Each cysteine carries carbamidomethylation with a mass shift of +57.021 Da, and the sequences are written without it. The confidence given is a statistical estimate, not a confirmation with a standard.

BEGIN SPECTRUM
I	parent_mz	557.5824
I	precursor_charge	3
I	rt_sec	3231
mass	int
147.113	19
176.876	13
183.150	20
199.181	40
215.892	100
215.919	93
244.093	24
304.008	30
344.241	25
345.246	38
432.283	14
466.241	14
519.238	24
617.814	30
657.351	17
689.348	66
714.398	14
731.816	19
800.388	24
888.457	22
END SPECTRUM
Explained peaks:
m/z 147.113: y1
m/z 244.093: b2
m/z 519.238: y4
m/z 689.348: y6
m/z 800.388: y7-17
m/z 888.457: y8
Best candidate: DQSMASYAQGIENEK (0.90)
Mods: none | Formula: C68H107N19O28S | Calculated mass: 1669.7254 Da | Mass error: +0.0 ppm | Bond coverage: 5 of 14 | Protein: ATP synthase subunit b (atp5pb, Q5XJJ3) | Residues: 136-150 | Neutral mass: 1669.725 Da | Residues whose order the peaks leave open: D1-Q2, S3-Y7, A8-Q9, G10-I11, E12-E14

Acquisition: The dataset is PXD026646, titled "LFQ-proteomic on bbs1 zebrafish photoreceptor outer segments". The sample was obtained from Danio rerio. Study of the role of Bbs1/BBSome in zebrafish photoreceptor outer segment protein composition. Outer segments were mechanically isolated and sucrose-gradient enriched from adult (5 month) zygotic bbs1 mutants and wild-type sibling controls (4 pooled samples each) and analysed by label-free quantitative proteomics. Outer segments isolated from dissected retinae, sucrose gradient enrichment, iST kit digestion (trypsin), iRT spike-in; nanoLC C18 (M-Class) on Q Exactive HF-X, DDA top20 HCD, label-free quantification. Enzymatic digestion was performed using trypsin. For these spectra the fragmentation method was HCD.